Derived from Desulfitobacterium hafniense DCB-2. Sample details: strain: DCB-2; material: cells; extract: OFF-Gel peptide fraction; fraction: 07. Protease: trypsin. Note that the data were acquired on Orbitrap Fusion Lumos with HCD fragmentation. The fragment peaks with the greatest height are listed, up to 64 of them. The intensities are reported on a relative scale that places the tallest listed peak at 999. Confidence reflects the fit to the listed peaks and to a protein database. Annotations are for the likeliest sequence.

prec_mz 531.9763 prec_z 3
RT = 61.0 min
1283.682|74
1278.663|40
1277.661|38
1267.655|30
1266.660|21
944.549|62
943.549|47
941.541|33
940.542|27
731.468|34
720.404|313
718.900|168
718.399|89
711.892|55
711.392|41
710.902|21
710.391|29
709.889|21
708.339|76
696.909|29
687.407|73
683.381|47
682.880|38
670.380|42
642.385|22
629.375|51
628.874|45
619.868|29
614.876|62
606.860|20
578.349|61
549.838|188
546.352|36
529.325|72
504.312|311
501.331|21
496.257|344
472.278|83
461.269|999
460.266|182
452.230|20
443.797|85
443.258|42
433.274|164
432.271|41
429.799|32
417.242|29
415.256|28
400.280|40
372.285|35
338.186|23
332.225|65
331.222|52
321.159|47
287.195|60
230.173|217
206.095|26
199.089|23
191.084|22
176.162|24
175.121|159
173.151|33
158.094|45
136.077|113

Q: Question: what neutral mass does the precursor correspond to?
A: The neutral mass is 1592.907 Da, from (m/z − 1.00728) × 3.

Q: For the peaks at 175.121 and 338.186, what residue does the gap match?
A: For a gap of 163.065, the match is tyrosine (Y), with residue mass 163.063.

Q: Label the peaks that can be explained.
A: y1 +R at 175.121 | y2 +Y at 338.186 | y4 +GT at 496.257 | y6 +PD at 708.339 | b1 +(tmt)-G at 287.195 | b2 +I at 400.280 | b3 +Q(deam) at 529.325 | b4++ +K(tmt) at 443.797 | b6++ +PD at 549.838 | b7++ +G at 578.349 | b8++ +T at 628.874 | y1-NH3 at 158.094 | y2-NH3 at 321.159 | b8-H2O++ at 619.868 | a2 at 372.285 | a3 at 501.331 | imm Y at 136.077 | intact tag at 230.173 | b8++ M+1 at 629.375

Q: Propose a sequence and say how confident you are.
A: (tmt)-GIQ(deam)K(tmt)PDGTYR
ID confidence: 99%
Lower-ranked matches: none in contention